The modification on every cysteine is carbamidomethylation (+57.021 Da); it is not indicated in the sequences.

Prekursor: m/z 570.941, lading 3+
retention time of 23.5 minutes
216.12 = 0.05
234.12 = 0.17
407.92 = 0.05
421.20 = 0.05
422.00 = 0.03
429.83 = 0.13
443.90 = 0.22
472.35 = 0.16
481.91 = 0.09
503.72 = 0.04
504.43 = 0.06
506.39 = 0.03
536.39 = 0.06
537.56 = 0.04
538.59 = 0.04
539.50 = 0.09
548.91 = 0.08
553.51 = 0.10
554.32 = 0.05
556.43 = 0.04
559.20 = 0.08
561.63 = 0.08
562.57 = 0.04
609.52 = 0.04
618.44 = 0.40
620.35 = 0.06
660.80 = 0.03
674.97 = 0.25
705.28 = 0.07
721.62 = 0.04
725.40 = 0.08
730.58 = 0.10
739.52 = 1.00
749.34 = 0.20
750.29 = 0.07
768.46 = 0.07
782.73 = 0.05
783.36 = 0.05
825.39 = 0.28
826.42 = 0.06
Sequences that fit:
1. TRFTNEHGYEIESK - 99%
Chemical formula: C74H111N21O26
Monoisotopic mass: 1709.8009 Da
Cleavages seen: 8 of 13
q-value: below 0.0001
Species: Staphylococcus aureus
Neutral mass: 1709.801 Da
What each peak is:
216.12 = 0.05 (y2-18)
234.12 = 0.17 (y2)
407.92 = 0.05 (?)
421.20 = 0.05 (?)
422.00 = 0.03 (?)
429.83 = 0.13 (?)
443.90 = 0.22 (b7^2)
472.35 = 0.16 (b8^2)
481.91 = 0.09 (y8^2)
503.72 = 0.04 (?)
504.43 = 0.06 (?)
506.39 = 0.03 (b4)
536.39 = 0.06 (?)
537.56 = 0.04 (?)
538.59 = 0.04 (?)
539.50 = 0.09 (?)
548.91 = 0.08 (?)
553.51 = 0.10 (?)
554.32 = 0.05 (?)
556.43 = 0.04 (?)
559.20 = 0.08 (?)
561.63 = 0.08 (?)
562.57 = 0.04 (?)
609.52 = 0.04 (?)
618.44 = 0.40 (b10^2)
620.35 = 0.06 (b5)
660.80 = 0.03 (?)
674.97 = 0.25 (b11^2)
705.28 = 0.07 (?)
721.62 = 0.04 (?)
725.40 = 0.08 (?)
730.58 = 0.10 (b12-18^2)
739.52 = 1.00 (b12^2)
749.34 = 0.20 (b6)
750.29 = 0.07 (?)
768.46 = 0.07 (y6)
782.73 = 0.05 (?)
783.36 = 0.05 (?)
825.39 = 0.28 (y7)
826.42 = 0.06 (y7 iso1)

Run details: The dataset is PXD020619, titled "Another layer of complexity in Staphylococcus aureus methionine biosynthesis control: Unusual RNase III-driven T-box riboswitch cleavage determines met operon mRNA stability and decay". The sample originates from Staphylococcus aureus subsp. aureus str. Newman. Sample conditions: strain: Newman; material: cells; medium: chemically defined medium without methionine; treatment: methionine addition after methionine deprivation; dose: 10 mM methionine; time: 240 min after methionine addition; method: Orbitrap Elite, label-free. Proteolysis: trypsin. Fragmentation technique: CID. MS2 resolution: low (0.5 m/z tolerance).